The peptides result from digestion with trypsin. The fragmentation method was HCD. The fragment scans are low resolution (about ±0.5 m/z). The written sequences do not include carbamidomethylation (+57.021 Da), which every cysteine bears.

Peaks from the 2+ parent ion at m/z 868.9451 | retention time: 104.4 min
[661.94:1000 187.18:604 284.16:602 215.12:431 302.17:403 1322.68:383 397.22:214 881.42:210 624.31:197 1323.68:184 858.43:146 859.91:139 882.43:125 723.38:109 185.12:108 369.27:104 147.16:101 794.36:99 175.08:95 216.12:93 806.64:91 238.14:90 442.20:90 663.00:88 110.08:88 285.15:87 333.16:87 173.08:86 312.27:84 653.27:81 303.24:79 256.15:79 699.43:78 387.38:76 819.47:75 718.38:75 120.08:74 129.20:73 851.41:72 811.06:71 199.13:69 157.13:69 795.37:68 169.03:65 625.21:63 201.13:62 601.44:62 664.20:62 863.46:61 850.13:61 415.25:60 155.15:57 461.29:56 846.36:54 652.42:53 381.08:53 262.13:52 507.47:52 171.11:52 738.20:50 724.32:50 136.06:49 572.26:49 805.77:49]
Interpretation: TISLPSAGQ[Deamidated]SAVYQASR
Chance of being right: 65%
Other candidates: TISLPSAGQSAVYQ[Deamidated]ASR (10%)
Neutral mass: 1735.876 Da
What each peak is under the best match: 661.94 y13(2+) | 187.18 a2 | 284.16 b3-18 | 215.12 b2 | 302.17 b3 | 1322.68 y13 | 397.22 b4-18 | 881.42 y8 | 624.31 y5 | 1323.68 y13 iso1 | 859.91 prec-18(2+) | 882.43 y8 iso1 | 723.38 y6 | 794.36 y7 | 175.08 y1 | 333.16 y3 | 699.43 a8 | 387.38 a4 | 718.38 y14(2+) | 157.13 y1-18 | 625.21 y5 iso1 | 863.46 y8-18 | 415.25 b4 | 461.29 y4 | 652.42 b7-18 | 262.13 y2 | 724.32 y6 iso1 | 136.06 immonium Y